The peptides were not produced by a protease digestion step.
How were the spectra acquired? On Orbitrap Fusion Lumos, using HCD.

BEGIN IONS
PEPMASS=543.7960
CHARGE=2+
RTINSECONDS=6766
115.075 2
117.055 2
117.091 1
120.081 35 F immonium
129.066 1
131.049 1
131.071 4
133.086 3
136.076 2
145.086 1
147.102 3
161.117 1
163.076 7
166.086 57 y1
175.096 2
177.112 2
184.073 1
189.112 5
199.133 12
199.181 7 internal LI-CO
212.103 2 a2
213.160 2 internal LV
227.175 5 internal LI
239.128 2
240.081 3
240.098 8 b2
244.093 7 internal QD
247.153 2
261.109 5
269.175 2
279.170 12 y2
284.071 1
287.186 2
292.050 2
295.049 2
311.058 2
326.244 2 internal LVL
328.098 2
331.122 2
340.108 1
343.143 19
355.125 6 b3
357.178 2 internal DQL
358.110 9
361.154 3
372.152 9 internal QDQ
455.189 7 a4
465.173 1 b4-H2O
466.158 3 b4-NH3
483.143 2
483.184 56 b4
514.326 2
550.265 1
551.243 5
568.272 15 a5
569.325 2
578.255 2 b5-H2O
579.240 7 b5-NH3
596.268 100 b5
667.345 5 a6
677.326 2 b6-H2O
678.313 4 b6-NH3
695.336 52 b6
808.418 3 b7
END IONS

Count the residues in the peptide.
Length: 9 residues.

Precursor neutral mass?
Neutral mass: 1085.577 Da; formula: (m/z − 1.00728) × 2.

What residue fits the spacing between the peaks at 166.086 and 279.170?
The gap amounts to 113.084; the matching residue is leucine or isoleucine (L/I) at residue mass 113.084.

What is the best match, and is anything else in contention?
[Gln->pyro-Glu]-QQDQLVLIF [0.99]